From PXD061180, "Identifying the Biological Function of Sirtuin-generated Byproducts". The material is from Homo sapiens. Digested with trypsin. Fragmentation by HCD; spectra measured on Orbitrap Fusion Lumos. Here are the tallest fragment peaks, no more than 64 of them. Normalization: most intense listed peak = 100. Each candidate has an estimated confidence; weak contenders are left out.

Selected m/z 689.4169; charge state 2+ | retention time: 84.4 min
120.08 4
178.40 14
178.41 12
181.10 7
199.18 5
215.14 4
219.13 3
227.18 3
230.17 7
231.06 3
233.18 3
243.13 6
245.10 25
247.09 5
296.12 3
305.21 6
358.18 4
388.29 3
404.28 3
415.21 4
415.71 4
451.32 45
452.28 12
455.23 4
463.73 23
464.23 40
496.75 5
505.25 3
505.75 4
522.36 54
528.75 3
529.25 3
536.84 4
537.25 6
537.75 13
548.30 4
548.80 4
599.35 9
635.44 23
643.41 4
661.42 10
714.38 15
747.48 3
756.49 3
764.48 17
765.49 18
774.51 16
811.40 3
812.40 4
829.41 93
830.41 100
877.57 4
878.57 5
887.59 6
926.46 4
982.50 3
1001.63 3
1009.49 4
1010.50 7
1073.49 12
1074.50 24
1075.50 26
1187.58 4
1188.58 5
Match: (tmtpro)-VLGSILNASTV, fairly high
PTMs: a TMTpro tag on the N-terminus
Formula: C55[13C]7H109N13[15N]2O19
Intensity explained: 7%
Measured neutral mass: 1376.819 Da
Cleavage: one end was not made by the enzyme
Residues whose order the peaks leave open: L2-S4, A8-S9, T10-V11
Peak labels: 219.13 (y2), 404.28 (b1), 661.42 (b4), 774.51 (b5), 887.59 (b6), 1001.63 (b7), 643.41 (b4-H2O), 756.49 (b5-H2O), 305.21 (intact tag)